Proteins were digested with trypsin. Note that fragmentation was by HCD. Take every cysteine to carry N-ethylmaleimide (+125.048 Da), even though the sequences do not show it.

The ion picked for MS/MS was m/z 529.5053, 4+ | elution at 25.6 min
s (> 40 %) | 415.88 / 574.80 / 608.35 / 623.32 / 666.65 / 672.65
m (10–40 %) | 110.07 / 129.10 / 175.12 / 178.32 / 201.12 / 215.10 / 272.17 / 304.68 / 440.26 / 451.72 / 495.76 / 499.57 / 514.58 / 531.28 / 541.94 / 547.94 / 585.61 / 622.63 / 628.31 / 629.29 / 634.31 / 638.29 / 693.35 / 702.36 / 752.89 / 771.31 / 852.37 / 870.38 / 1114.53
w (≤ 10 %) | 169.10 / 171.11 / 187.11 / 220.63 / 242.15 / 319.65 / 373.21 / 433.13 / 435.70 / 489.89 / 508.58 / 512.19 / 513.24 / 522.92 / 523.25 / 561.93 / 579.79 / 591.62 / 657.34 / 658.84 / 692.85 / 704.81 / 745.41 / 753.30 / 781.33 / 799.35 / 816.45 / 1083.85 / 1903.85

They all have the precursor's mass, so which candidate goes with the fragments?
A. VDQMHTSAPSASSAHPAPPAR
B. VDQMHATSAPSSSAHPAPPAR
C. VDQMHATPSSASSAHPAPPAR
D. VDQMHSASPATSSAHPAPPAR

Best fit: A
Matched b and y ions by option: 24 for A, 19 for B, 17 for C and 15 for D.

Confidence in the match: 99%
Ion assignments:
ion	m/z
immonium H	110.07
internal-AP	169.10
y1	175.12
a2	187.11
b2	215.10
y4++	220.63
y6++	304.68
y7++	373.21
y13+++	415.88
b8++	435.70
y4	440.26
y10++	495.76
y11++	531.28
y17+++	547.94
y12++	574.80
y18+++	591.62
y6	608.35
y13++	623.32
y19+++	634.31
y14++	658.84
y20+++	672.65
y15-H2O++	693.35
y15++	702.36
y7	745.41
y16++	752.89
b7-H2O	781.33
b7	799.35
y8	816.45
b8-H2O	852.37
b8	870.38